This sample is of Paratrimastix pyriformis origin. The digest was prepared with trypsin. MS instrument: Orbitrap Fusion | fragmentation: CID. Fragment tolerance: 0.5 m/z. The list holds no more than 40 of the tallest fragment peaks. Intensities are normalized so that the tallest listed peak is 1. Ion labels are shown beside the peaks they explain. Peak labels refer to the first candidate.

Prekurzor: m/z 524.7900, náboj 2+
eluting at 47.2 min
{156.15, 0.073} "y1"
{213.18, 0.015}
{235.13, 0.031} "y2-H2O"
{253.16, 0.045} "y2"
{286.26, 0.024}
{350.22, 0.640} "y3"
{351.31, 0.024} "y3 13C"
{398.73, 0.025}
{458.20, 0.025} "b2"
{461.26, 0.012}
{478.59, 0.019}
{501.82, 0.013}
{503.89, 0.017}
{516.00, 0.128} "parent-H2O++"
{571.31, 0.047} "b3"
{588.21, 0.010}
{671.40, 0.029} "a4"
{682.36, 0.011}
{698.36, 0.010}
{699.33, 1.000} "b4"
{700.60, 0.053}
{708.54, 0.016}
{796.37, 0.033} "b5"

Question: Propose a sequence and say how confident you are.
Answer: (+229.16)-NNLQPPH
Confidence in the match: almost certain, 99%

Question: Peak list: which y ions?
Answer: y1, y2 and y3.

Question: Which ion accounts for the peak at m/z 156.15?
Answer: At m/z 156.15: y1, corresponding to the last residue (H), charge 1+.

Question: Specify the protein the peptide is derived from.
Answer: Phosphoglucomutase (PAPYR_2084, A0ABQ8UQT0), residues 591 to 597.

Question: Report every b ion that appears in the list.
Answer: b2, b3, b4 and b5.